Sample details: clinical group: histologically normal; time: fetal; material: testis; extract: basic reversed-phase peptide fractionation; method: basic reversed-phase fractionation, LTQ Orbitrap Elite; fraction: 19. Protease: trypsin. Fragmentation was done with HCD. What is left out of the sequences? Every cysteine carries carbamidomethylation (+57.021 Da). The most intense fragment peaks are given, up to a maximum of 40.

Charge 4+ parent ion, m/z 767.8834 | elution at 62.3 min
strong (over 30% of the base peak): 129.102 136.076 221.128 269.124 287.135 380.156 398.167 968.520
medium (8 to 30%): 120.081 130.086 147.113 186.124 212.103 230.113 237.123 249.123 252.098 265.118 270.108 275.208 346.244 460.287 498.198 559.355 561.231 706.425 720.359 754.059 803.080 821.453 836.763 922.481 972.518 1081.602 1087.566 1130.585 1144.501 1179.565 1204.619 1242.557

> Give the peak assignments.
* 147.113 = y1
* 275.208 = y2
* 346.244 = y3
* 460.287 = y4
* 559.355 = y5
* 706.425 = y6
* 821.453 = y7
* 968.520 = y8
* 1081.602 = y9
* 922.481 = y15(2+)
* 1130.585 = y19(2+)
* 754.059 = y19(3+)
* 803.080 = y20(3+)
* 836.763 = y21(3+)
* 270.108 = b3
* 398.167 = b4
* 561.231 = b5
* 129.102 = y1-H2O
* 130.086 = y1-NH3
* 252.098 = b3-H2O
* 380.156 = b4-H2O
* 186.124 = int GK
* 212.103 = int TQ-H2O
* 221.128 = int TF-CO
* 230.113 = int TQ
* 237.123 = int YT-CO
* 249.123 = int TF
* 265.118 = int YT
* 269.124 = int GTQ-H2O
* 287.135 = int GTQ
* 120.081 = immonium F
* 136.076 = immonium Y

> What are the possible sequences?
#1 (-17.03)-QGTQYTFSSIEREEYGKLFDFVNAKK (confidence 99%)

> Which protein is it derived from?
FACT complex subunit SSRP1 (SSRP1, Q08945), residues 397 to 422.

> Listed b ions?
b3, b4 and b5.